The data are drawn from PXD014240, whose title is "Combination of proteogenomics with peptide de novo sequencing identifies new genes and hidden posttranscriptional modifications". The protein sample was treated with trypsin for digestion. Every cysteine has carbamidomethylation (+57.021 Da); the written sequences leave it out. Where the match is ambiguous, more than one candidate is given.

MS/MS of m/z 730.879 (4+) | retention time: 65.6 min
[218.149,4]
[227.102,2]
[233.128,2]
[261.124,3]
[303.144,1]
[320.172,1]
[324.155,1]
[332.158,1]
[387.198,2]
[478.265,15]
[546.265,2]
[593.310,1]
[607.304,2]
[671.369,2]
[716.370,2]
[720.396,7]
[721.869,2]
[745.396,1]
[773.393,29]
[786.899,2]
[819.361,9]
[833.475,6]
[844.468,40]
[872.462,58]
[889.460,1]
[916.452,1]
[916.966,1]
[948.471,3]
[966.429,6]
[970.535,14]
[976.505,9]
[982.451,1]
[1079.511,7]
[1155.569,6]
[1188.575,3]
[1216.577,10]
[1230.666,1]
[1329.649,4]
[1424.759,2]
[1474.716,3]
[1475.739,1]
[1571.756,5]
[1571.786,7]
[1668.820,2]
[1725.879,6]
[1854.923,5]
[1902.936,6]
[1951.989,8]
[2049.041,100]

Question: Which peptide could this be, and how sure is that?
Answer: YRPEGLGVPPETEAGHFIHILEPYAK (99%)

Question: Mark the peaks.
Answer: 218.15 y2; 478.27 y4; 607.30 y5; 720.40 y6; 833.48 y7; 970.54 y8; 1424.76 y12; 1725.88 y15; 1854.92 y16; 1951.99 y17; 976.51 y17 2+; 2049.04 y18; 320.17 b2; 546.27 b4; 716.37 b6; 773.39 b7; 387.20 b7 2+; 872.46 b8; 303.14 b2-NH3; 745.40 a7; 844.47 a8; 227.10 int(PE); 233.13 int(PY-CO); 261.12 int(PY); 324.16 int(PPE); 332.16 int(PYA)

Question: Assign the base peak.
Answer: m/z 2049.041, ion y18, the last 18 residues (PPETEAGHFIHILEPYAK), charge 1+.

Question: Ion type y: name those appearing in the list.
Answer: y2, y4, y5, y6, y7, y8, y12, y15, y16, y17 and y18.